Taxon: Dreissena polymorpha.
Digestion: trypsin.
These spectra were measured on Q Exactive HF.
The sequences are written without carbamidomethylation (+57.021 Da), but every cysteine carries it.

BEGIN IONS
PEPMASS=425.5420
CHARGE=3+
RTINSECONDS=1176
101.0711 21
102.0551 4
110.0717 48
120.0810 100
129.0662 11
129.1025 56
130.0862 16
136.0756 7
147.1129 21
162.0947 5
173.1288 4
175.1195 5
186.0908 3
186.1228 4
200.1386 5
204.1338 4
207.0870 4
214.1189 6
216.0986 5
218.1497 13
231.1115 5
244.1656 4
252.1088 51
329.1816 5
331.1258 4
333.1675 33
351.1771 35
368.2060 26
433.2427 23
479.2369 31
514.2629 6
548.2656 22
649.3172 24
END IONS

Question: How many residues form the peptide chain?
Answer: It has 11 residues.

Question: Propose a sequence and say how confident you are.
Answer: {"HNVQFTDSQAK": 0.99}

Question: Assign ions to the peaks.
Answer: Q immonium at 101.0711; H immonium at 110.0717; F immonium at 120.0810; y_1-H2O at 129.1025; y_1-NH3 at 130.0862; y_1 at 147.1129; internal NV-CO at 186.1228; y_2-H2O at 200.1386; internal NV at 214.1189; internal SQ at 216.0986; y_2 at 218.1497; b_2 at 252.1088; y_3-NH3 at 329.1816; internal DSQ at 331.1258; b_3-H2O at 333.1675; b_3 at 351.1771; y_4 at 433.2427; b_4 at 479.2369; y_5 at 548.2656; y_6 at 649.3172

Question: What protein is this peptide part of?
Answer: Uncharacterized protein (DPMN_026951, A0A9D4LUD5), residues 211 to 221.

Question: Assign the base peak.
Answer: Peak m/z 120.0810 -> F immonium: the immonium ion of phenylalanine.

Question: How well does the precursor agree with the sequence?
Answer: The mass error is -0.7 ppm, as the calculated m/z is 425.5423.

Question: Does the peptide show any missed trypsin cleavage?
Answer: There are none.